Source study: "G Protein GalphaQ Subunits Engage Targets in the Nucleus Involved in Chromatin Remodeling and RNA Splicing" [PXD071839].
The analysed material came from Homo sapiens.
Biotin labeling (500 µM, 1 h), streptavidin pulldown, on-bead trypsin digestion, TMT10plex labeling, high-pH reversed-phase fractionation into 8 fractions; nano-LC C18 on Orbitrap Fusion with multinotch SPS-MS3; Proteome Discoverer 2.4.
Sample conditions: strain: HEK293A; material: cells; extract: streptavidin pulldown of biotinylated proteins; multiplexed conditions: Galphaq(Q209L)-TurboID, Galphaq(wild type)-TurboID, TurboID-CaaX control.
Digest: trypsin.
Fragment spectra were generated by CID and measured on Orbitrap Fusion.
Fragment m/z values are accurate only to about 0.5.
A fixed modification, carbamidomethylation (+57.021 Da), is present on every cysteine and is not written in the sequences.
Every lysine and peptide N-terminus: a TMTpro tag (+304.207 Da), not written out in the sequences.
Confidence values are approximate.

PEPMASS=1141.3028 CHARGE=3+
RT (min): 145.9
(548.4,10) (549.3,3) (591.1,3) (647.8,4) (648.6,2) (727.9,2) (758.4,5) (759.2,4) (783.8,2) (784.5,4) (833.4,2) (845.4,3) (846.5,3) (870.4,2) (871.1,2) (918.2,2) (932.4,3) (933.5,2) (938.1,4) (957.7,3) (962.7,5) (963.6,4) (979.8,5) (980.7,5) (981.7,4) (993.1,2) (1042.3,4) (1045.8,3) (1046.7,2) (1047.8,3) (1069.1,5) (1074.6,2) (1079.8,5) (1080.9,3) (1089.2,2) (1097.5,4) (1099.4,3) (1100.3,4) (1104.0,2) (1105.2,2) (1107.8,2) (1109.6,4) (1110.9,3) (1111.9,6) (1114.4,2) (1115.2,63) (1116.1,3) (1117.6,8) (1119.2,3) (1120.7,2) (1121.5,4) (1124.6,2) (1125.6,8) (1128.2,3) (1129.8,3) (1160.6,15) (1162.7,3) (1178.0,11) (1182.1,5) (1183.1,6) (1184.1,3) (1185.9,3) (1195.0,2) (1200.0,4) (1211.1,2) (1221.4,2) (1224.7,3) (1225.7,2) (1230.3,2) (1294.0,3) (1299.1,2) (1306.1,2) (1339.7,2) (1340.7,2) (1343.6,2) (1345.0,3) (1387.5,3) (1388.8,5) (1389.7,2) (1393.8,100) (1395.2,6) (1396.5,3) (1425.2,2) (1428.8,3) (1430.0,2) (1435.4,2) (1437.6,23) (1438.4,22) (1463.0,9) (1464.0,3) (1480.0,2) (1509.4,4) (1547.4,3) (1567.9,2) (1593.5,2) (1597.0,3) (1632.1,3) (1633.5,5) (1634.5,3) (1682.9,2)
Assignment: TLESNLFDDN[Deamidated]IDIFADLTVKPK
Estimated probability: 0.60
Alternatives: TLESN[Deamidated]LFDDNIDIFADLTVKPK 0.20
Localization is not certain.
Neutral mass: 3420.887 Da
Identified fragments (first sequence): 548.4 -> y2, 549.3 -> y2 13C, 980.7 -> y3, 981.7 -> y3 13C, 1042.3 -> y13^2+, 1079.8 -> y4, 1080.9 -> y4 13C, 1109.6 -> b7, 1224.7 -> b8, 1225.7 -> b8 13C, 1294.0 -> y6, 1437.6 -> b10-NH3 or b20^2+, 1463.0 -> y8-NH3, 1464.0 -> y8-NH3 13C, 1480.0 -> y8